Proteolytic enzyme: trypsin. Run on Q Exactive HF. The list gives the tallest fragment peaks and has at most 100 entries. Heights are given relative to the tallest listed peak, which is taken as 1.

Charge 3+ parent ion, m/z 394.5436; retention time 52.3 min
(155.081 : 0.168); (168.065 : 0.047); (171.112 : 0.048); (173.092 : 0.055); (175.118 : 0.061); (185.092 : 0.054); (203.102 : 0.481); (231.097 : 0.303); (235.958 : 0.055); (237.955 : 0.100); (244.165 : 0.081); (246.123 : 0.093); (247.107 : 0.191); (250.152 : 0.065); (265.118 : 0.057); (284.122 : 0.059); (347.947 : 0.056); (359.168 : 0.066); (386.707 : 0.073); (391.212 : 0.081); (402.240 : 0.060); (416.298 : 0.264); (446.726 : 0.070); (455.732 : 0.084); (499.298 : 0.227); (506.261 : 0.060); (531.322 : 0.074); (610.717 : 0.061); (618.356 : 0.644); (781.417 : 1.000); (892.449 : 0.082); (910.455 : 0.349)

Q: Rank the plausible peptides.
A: VATEYSDRLK
Reliability: very strong

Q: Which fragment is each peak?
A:
155.081: internal AT-H2O
171.112: b2
173.092: internal AT
203.102: internal TE-CO
231.097: internal TE
244.165: a3
359.168: internal SDR
391.212: y6(2+)
416.298: y3
446.726: y7-H2O(2+)
455.732: y7(2+)
506.261: y8(2+)
531.322: y4
618.356: y5
781.417: y6
892.449: y7-H2O
910.455: y7